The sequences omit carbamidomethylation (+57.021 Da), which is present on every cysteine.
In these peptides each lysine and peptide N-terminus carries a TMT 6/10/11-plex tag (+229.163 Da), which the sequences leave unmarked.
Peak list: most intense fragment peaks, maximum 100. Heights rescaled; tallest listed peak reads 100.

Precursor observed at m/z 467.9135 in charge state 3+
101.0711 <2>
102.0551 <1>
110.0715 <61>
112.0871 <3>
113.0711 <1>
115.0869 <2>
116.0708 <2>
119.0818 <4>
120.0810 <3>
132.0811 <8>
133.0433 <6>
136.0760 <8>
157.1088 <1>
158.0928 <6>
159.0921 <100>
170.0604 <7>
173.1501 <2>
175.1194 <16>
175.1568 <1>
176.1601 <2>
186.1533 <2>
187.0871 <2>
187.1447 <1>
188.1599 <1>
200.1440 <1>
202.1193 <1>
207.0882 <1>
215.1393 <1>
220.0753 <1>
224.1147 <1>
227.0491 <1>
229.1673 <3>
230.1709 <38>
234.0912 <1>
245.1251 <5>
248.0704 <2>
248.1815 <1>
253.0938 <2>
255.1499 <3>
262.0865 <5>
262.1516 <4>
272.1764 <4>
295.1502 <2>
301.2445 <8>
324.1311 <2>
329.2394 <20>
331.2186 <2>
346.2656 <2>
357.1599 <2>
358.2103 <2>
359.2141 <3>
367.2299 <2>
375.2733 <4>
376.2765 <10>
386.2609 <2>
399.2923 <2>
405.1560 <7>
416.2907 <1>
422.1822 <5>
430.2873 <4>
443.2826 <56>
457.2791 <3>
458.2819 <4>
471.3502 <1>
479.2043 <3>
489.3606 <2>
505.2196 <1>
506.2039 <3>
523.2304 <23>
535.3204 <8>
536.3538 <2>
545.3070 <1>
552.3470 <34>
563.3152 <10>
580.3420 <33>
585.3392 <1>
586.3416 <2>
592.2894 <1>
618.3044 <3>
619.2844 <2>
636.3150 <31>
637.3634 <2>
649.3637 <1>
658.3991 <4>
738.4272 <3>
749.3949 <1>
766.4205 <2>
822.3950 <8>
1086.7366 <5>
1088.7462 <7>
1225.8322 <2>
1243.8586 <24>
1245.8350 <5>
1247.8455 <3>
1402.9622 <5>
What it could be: {"VNHWLTCSR": 0.99}
Matched intensity: 72% | Observed mass: 1400.719 Da | Residues whose order the peaks leave open: none
Interpreted peaks: 159.0921 = immonium W; 110.0715 = immonium H; 443.2826 = b2; 230.1709 = tag ion; 552.3470 = a3; 580.3420 = b3; 636.3150 = y5; 523.2304 = y4; 329.2394 = b1; 175.1194 = y1; 563.3152 = b3-NH3; 822.3950 = y6; 301.2445 = a1; 405.1560 = y3-NH3; 158.0928 = y1-NH3; 133.0433 = immonium C(cam); 262.0865 = TC internal; 422.1822 = y3; 245.1251 = y2-NH3; 262.1516 = y2; 112.0871 = immonium R-NH3; 506.2039 = y4-NH3; 618.3044 = y5-H2O; 738.4272 = a4; 766.4205 = b4; 248.0704 = CS internal; 619.2844 = y5-NH3; 749.3949 = b4-NH3; 187.1447 = LT-CO internal; 505.2196 = y4-H2O; 234.0912 = TC-CO internal; 220.0753 = CS-CO internal; 157.1088 = y1-H2O; 215.1393 = LT internal

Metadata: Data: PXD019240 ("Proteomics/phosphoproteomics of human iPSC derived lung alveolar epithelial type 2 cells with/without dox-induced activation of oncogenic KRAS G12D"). Derived from Homo sapiens. Human iPSC-derived alveolar epithelial type 2 cells (iAEC2s) engineered with a doxycycline-inducible oncogenic KRAS G12D cassette were used to model the earliest events of lung adenocarcinoma initiation. Dox-exposed and vehicle-exposed cells were compared by TMT-labelled deep proteomics and phosphoproteomics; all eight samples were pooled in one TMT set, so every run holds both conditions. Sample conditions: strain: iPSC line with NKX2-1 GFP and SFTPC tdTomato reporters; material: iPSC-derived alveolar epithelial type 2 cells; genotype: doxycycline-inducible KRAS G12D in AAVS1; extract: whole proteome; tmt mix: doxycycline vs vehicle. Digest: trypsin. Spectra were acquired on Q Exactive HF-X. Peaks come from MaxQuant's processed lists, in which most multiply charged fragments are given as 1+.